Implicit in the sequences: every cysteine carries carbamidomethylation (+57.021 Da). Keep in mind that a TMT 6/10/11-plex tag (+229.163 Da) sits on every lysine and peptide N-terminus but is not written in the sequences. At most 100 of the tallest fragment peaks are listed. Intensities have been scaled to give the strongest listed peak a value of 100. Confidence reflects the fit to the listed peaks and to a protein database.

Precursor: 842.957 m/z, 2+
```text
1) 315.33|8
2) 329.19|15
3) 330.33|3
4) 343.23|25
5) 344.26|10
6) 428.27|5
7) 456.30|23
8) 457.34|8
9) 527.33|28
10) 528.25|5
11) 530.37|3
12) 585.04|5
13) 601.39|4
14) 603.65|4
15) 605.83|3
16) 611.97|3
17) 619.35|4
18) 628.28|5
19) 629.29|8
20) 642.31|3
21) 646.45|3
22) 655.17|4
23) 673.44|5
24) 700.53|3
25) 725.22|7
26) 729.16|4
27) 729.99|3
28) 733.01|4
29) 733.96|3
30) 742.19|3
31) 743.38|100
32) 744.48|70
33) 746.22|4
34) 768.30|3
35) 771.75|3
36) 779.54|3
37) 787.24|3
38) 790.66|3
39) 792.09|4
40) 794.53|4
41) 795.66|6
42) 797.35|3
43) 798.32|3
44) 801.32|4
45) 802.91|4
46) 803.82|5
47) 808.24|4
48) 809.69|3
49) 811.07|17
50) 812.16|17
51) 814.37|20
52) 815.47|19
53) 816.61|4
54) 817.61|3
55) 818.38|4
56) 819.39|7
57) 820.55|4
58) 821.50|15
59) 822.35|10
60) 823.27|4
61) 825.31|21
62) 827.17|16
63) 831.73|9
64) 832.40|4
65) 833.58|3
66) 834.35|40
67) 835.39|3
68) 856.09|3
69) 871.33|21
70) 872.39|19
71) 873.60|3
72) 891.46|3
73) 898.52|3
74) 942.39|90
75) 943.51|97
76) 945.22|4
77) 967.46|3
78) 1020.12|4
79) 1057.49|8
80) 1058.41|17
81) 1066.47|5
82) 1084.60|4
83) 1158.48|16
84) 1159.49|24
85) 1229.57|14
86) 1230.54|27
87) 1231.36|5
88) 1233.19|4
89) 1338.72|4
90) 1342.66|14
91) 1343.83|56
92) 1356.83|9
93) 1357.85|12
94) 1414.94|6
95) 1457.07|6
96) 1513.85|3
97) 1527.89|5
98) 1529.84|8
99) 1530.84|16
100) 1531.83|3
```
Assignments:
- y3 +GPR, 329.19
- y9, 871.33
- y10 +A, 942.39
- y11 +D, 1057.49
- y12 +T, 1158.48
- y13 +A, 1229.57
- y14 +L, 1342.66
- b1 +I, 343.23
- b2 +L, 456.30
- b3 +A, 527.33
- b4 +T, 628.28
- b5 +D, 743.38
- b6 +A, 814.37
- y7-H2O, 655.17
- b12-H2O, 1338.72
- a1, 315.33
- a2, 428.27
- b2 isotope, 457.34
Top candidate: ILATDAPTAGSEGPR, firm, 99%
Modified residues: only the fixed ones; Molecular formula: C69[13C]4H122N19[15N]O25; Explained intensity: 35%; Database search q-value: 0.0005; From protein: Cleavage and polyadenylation specificity factor subunit 2 (PAPYR_8341, A0ABQ8UDB7); Position in protein: 267-281; Stretches of unproven order: P7-E12, G13-R15

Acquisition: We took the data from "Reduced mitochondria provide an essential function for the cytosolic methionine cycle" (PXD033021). The origin of the sample is Paratrimastix pyriformis. Recorded for this sample: material: cells; tmt channels: differential centrifugation subcellular fractions (LOPIT). Digest: trypsin. MS/MS on Orbitrap Fusion, fragmentation by CID. Fragment m/z values are accurate only to about 0.5.